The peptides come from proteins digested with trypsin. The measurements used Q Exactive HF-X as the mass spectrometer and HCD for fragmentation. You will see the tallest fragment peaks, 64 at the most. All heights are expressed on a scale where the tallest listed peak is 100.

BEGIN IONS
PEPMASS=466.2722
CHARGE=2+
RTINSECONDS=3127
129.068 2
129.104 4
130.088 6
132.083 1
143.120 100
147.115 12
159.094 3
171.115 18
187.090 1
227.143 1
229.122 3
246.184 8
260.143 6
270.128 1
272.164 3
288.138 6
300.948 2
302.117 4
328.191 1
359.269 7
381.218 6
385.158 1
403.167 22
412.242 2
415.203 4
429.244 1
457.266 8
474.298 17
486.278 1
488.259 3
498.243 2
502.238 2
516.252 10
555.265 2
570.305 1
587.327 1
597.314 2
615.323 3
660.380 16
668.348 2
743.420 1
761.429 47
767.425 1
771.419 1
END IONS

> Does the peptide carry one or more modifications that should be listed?
The answer is no.

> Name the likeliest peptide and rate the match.
GITWDLVK, near certain

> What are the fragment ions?
129.104: y1-H2O
130.088: y1-NH3
143.120: a2
147.115: y1
159.094: Imm-W
171.115: b2
229.122: internal-DL
246.184: y2
260.143: internal-TW-CO
270.128: internal-TW-H2O
272.164: b3
288.138: internal-TW
302.117: internal-WD
328.191: internal-DLV
359.269: y3
381.218: y6^2+
385.158: internal-TWD-H2O
403.167: internal-TWD
415.203: internal-WDL
429.244: y7-NH3^2+
457.266: prec-H2O^2+
474.298: y4
516.252: internal-ITWD
555.265: b5-H2O
660.380: y5
668.348: b6-H2O
743.420: y6-H2O
761.429: y6
767.425: b7-H2O

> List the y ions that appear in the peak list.
y1, y2, y3, y4, y5 and y6.

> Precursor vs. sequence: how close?
That is an error of +13.3 ppm, since the calculated m/z is 466.2660.

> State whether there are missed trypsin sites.
Missed sites: 0.

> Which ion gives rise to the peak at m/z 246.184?
Ion y2 is the peak at m/z 246.184: the last 2 residues (VK), charge 1+.